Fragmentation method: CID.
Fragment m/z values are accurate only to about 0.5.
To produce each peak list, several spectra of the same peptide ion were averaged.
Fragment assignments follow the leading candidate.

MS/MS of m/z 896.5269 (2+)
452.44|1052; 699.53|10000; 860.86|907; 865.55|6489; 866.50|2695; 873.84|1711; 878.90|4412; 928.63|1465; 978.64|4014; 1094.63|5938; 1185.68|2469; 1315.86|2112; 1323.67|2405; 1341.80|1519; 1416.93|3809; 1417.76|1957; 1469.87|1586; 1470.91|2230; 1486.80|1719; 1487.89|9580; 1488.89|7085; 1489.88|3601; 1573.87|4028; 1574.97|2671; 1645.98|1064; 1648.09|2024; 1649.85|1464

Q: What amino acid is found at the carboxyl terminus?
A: That is lysine (K).

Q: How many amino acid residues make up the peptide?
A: Its length is 10 residues.

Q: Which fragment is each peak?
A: 699.53 y3, 865.55 b5, 866.50 b5 isotope, 978.64 b6, 1185.68 y7-NH3, 1315.86 y8, 1323.67 b9-H2O, 1341.80 b9, 1416.93 y9, 1417.76 y9 isotope

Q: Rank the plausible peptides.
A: [iTRAQ8plex]-ATLQFLDTFK[iTRAQ8plex], probability 0.99

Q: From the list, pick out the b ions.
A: b5, b6 and b9.

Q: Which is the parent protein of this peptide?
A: T-complex protein 1 subunit zeta 1 (CCT6A, Q9M888), residues 128 to 137.

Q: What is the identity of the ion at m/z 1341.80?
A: That peak, m/z 1341.80, is b9: the first 9 residues (ATLQFLDTF), charge 1+.